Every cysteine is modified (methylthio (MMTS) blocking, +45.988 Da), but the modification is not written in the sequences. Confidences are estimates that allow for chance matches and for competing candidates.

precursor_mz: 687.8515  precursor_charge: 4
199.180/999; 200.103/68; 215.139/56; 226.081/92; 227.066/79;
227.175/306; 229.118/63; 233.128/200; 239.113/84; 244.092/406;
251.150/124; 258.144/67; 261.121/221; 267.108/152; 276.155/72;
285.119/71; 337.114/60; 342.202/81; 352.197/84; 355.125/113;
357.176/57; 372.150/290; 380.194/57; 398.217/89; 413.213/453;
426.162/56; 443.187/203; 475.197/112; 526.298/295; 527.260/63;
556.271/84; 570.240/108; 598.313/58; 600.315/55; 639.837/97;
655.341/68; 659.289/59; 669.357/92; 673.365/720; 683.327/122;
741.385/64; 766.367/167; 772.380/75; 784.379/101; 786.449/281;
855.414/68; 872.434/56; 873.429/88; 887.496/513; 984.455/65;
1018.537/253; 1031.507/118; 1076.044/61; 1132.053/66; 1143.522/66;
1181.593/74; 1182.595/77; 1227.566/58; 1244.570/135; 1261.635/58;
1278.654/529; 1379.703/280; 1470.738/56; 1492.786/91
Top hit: IIDQQTWFTHVTPYMTIFLHEK
Probability correct: 99%
Modified residues: none
Measured neutral mass: 2747.377 Da
Stretches of unproven order: T6-V11, E21-K22
Annotation: 199.180 is a2 | 673.365 is y5 | 1278.654 is y10 | 887.496 is y7 | 413.213 is y3 | 244.092 is internal DQ | 227.175 is b2 | 526.298 is y4 | 372.150 is internal DQQ | 786.449 is y6 | 1379.703 is y11 | 1018.537 is y8 | 261.121 is internal PY | 233.128 is internal PY-CO | 267.108 is internal HE | 251.150 is internal LH | 639.837 is y10++ | 398.217 is internal FLH | 239.113 is internal TH | 342.202 is b3 | 1182.595 is y9 isotope | 1181.593 is y9 | 276.155 is y2 | 258.144 is y2-H2O | 527.260 is internal FLHE | 229.118 is internal ID | 1076.044 is y17++ | 598.313 is b5 | 380.194 is internal LHE | 357.176 is internal IDQ | 215.139 is internal TI | 1470.738 is b12

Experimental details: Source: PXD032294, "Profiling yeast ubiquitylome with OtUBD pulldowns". The sample was sourced from Saccharomyces cerevisiae. Experimental condition: material: whole cell lysate, affinity pulldown eluate; medium: YPD; time: mid-exponential phase. Peptides were generated by digestion with trypsin. Recorded on Q Exactive.